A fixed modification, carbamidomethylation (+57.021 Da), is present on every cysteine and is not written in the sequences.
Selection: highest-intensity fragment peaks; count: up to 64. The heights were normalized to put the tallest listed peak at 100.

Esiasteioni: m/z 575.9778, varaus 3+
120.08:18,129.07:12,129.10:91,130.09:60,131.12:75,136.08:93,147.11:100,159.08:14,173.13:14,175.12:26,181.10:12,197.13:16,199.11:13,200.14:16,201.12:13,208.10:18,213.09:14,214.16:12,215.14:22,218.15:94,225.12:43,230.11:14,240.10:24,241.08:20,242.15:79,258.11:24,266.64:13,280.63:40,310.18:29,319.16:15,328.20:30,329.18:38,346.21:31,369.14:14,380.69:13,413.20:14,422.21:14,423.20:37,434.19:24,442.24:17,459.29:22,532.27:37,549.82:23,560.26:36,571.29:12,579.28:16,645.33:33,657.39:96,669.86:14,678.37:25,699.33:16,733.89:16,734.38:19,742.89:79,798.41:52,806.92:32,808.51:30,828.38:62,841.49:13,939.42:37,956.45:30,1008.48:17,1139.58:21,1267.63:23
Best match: IQEQEGRLDPTLQAK (very strong, 99%)
Mods: none; Chemical formula: C73H124N22O26; Error: +3.4 ppm; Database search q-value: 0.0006; Protein match: Uncharacterized protein (CELE_F44G4.3, Q20413); Organism: Caenorhabditis elegans; Precursor neutral mass: 1724.912 Da
What each peak is:
147.11 y1 +K
218.15 y2 +A
346.21 y3 +Q
459.29 y4 +L
657.39 y6 +PT
549.82 y10++
678.37 y12++ +QE
742.89 y13++ +E
806.92 y14++ +Q
242.15 b2 +IQ
1267.63 b11
129.10 y1-H2O
130.09 y1-NH3
200.14 y2-H2O
201.12 y2-NH3
328.20 y3-H2O
329.18 y3-NH3
669.86 y12-NH3++
733.89 y13-H2O++
734.38 y13-NH3++
798.41 y14-NH3++
225.12 b2-NH3
214.16 a2
181.10 int. PT-H2O
197.13 int. TL-H2O
199.11 int. PT
213.09 int. DP
215.14 int. TL
230.11 int. QE-CO
240.10 int. QE-H2O
258.11 int. QE
442.24 int. GRLD

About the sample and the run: Species listed for the study: Caenorhabditis elegans and Homo sapiens. Cleavage enzyme: trypsin. The fragmentation method was HCD, and the measurements were made on Q Exactive HF.